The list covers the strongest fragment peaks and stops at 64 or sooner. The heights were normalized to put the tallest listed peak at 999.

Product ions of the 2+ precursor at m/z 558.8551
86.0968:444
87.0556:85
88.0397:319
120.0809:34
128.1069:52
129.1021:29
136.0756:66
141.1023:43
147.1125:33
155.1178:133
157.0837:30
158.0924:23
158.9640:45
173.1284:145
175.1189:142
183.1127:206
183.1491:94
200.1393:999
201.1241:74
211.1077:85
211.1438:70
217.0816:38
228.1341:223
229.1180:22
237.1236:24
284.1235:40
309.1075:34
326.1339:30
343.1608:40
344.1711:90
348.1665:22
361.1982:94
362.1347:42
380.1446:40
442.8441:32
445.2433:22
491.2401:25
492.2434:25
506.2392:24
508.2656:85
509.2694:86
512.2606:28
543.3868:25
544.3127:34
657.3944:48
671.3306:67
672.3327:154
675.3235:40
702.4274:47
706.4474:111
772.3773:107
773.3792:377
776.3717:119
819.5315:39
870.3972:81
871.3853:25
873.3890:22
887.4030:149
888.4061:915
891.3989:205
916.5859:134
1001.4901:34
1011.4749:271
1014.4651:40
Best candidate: SIPLYAVIIK
Certainty: 0.75
Fragment assignments:
147.1125: y1
543.3868: y5
706.4474: y6
819.5315: y7
916.5859: y8
201.1241: b2
129.1021: y1-H2O
183.1127: b2-H2O
173.1284: a2
86.0968: immonium L/I
136.0756: immonium Y

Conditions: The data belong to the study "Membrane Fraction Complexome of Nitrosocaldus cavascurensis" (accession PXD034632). The analysed material came from Candidatus Nitrosocaldus cavascurensis. Conditions of this sample: material: cell membrane fraction; medium: freshwater medium with 1 mM ammonium chloride and 1 mM pyruvate; setting: bioreactor batch culture at 68 °C, pH 7.0; extract: n-dodecyl-beta-D-maltoside solubilized membrane proteins, blue-native PAGE gel bands. The protein sample was treated with trypsin for digestion. Spectrometer: Q Exactive HF. Fragment m/z values are singly charged equivalents where a charge could be assigned, and as recorded otherwise.